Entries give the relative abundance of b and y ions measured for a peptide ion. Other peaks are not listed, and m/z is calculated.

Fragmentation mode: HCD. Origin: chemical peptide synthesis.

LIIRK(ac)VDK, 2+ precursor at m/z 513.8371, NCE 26
147.113	72	y1
227.175	33	b2
262.140	47	y2
400.753	16	y6^2+
457.295	19	y7^2+
531.314	4	y4
666.466	5	b5
687.415	13	y5
765.535	54	b6
800.499	65	y6
880.561	100	b7
913.583	5	y7

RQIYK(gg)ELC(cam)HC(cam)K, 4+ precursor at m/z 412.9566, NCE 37
147.113	23	y1
202.083	2	y4^3+
285.167	100	b2
302.620	3	y4^2+
307.143	52	y2
359.162	6	y5^2+
398.251	55	b3
423.683	4	y6^2+
444.202	35	y3
561.314	34	b4
604.233	31	y4
717.317	23	y5
846.360	26	y6

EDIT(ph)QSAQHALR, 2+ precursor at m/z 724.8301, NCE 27
175.119	24	y1
245.077	21	b2
288.203	17	y2
358.161	7	b3
359.240	31	y3
455.746	9	y8^2+
496.299	41	y4
546.253	7	y9^2+
602.795	18	y10^2+
624.358	28	y5
660.309	9	y11^2+
695.395	43	y6
782.427	100	y7
910.485	39	y8
1090.420	6	b9
1091.499	9	y9
1274.541	4	b11

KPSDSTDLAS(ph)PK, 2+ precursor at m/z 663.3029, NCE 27
147.113	6	y1
226.155	70	b2
244.166	91	y2
313.187	12	b3
411.164	17	y3
428.214	24	b4
482.201	7	y4
515.246	8	b5
590.250	7	b11^2+
595.285	26	y5
599.255	100	y11^2+
710.312	7	y6
731.321	36	b7
844.405	12	b8
898.392	25	y8
915.442	26	b9
1013.419	18	y9
1082.440	12	b10
1100.451	63	y10
1197.504	77	y11

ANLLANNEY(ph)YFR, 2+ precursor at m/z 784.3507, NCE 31
175.119	8	y1
186.087	72	b2
299.171	67	b3
322.187	5	y2
412.255	9	b4
483.293	3	b5
485.251	7	y3
543.208	2	y7^2+
578.727	2	y8^2+
635.269	2	y9^2+
691.811	2	y10^2+
728.280	14	y4
857.323	12	y5
971.366	23	y6
1085.409	52	y7
1156.446	100	y8
1269.530	30	y9
1382.614	4	y10

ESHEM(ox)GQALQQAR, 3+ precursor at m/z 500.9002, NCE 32
175.119	15	y1
246.156	12	y2
251.640	3	y4^2+
374.215	30	y3
408.153	9	b7^2+
443.672	5	b8^2+
483.183	4	b4
502.273	100	y4
615.357	46	y5
630.219	5	b5
686.394	42	y6
687.240	8	b6
815.299	19	b7
886.336	26	b8